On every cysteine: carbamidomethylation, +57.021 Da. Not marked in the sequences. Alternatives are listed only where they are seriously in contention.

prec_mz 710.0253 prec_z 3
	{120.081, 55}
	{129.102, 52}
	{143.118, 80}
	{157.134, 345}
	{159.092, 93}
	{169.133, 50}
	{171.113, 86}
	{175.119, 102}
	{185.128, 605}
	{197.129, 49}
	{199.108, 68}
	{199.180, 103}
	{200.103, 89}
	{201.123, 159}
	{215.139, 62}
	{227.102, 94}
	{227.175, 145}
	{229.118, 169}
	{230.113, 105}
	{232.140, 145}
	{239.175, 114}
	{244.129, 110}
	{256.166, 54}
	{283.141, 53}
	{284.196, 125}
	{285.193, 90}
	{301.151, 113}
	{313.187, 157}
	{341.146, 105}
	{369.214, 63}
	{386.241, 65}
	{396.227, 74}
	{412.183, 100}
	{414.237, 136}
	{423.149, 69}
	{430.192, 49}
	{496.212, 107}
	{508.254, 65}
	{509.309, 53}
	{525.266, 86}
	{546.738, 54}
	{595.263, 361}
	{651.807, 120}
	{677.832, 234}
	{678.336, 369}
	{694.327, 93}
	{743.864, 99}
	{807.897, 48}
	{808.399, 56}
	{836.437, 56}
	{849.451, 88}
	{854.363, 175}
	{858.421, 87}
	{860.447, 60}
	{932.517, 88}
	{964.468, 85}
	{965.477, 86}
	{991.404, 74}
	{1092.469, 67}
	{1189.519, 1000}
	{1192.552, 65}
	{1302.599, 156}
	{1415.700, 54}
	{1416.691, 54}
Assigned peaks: {"175.119": "y1", "232.140": "y2", "508.254": "y4", "694.327": "y5", "854.363": "y6", "496.212": "y7^2", "1092.469": "y8", "546.738": "y8^2", "1189.519": "y9", "595.263": "y9^2", "1302.599": "y10", "651.807": "y10^2", "1415.700": "y11", "743.864": "y12^2", "807.897": "y14^2", "858.421": "y15^2", "185.128": "b2", "284.196": "b3", "157.134": "a2", "143.118": "int(AV-CO)", "171.113": "int(AV)", "199.108": "int(PT)", "199.180": "int(LL-CO)", "200.103": "int(GAA)", "201.123": "int(VE-CO)", "227.175": "int(LL)", "229.118": "int(VE)", "230.113": "int(TGA)", "256.166": "int(AAL)", "301.151": "int(TGAA)", "313.187": "int(GAAL)", "120.081": "imm(F)", "159.092": "imm(W)", "808.399": "y14^2 M+1", "1416.691": "y11 M+1"}
Best candidate: LAVETGAALLPTHCWFEGR (very strong, 99%)
Monoisotopic mass: 2127.0571 Da | Error: -1.4 ppm | Bond coverage: 15 of 18 | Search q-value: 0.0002 | Source protein: Phosphatidylinositol mannoside acyltransferase (patA, P9WMB5) | Neutral mass: 2127.054 Da

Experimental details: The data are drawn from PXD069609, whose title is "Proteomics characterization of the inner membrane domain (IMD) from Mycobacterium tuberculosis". Organism: Mycobacterium tuberculosis TBR27. The digestion used trypsin. Recorded on Q Exactive.